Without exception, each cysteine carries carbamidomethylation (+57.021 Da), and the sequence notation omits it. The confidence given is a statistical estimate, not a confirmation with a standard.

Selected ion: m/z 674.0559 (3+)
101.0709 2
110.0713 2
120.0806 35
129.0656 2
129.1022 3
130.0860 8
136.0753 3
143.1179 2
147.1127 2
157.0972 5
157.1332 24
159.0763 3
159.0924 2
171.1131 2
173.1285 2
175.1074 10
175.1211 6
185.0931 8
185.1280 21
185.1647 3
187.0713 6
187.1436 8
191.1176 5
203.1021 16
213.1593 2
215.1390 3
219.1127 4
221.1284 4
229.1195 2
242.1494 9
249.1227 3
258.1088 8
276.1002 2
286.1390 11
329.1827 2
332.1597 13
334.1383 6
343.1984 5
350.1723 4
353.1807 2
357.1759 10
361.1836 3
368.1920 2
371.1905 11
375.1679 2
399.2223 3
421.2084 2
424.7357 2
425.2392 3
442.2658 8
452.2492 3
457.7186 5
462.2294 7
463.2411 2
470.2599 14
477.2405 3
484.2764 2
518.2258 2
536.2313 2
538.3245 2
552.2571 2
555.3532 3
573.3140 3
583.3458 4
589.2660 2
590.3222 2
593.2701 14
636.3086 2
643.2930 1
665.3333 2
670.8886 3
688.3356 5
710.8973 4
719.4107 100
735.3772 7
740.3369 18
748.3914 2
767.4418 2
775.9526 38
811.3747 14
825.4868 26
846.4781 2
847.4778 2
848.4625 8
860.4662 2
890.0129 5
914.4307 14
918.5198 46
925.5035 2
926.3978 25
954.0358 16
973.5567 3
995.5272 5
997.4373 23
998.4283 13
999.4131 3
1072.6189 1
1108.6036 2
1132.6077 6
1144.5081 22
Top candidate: LAGEVIPSVRPNIGVEITR [weak]; alternatively LAGEVLPSVRPNIGVEITR [weak]
Assignments for the first candidate: 175.1211 is y1, 670.8886 is y12++, 719.4107 is y13++, 775.9526 is y14++, 825.4868 is y15++, 890.0129 is y16++, 918.5198 is y17++, 954.0358 is y18++, 185.1280 is b2, 242.1494 is b3, 371.1905 is b4, 470.2599 is b5, 583.3458 is b6, 329.1827 is y6-NH3++, 710.8973 is y13-NH3++, 353.1807 is b4-H2O, 452.2492 is b5-H2O, 157.1332 is a2, 343.1984 is a4, 442.2658 is a5, 555.3532 is a6, 101.0709 is int AG-CO, 129.0656 is int AG, 129.1022 is int GV-CO, 143.1179 is int IG-CO, 157.0972 is int GV, 159.0763 is int GE-CO, 171.1131 is int IG, 185.0931 is int PS, 185.1647 is int VI-CO, 187.0713 is int GE, 187.1436 is int IT-CO, 213.1593 is int VI, 215.1390 is int IT, 229.1195 is int EV, 258.1088 is int AGE, 286.1390 is int GEV, 357.1759 is int AGEV, 399.2223 is int GEVI
Apparently also in the isolation window: TTFADAFMTADR, 2+, precursor 673.81. Ions: 203.1021 is b2, 350.1723 is b3, 361.1836 is y3, 421.2084 is b4, 462.2294 is y4, 536.2313 is b5, 593.2701 is y5, 740.3369 is y6, 811.3747 is y7, 926.3978 is y8, 997.4373 is y9, 1144.5081 is y10

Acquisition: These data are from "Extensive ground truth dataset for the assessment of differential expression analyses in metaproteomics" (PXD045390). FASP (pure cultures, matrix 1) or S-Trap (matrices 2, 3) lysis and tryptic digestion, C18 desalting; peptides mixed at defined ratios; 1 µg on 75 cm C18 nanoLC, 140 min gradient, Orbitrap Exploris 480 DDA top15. The protein sample was treated with trypsin for digestion. The fragmentation method was HCD, and the measurements were made on Orbitrap Exploris 480.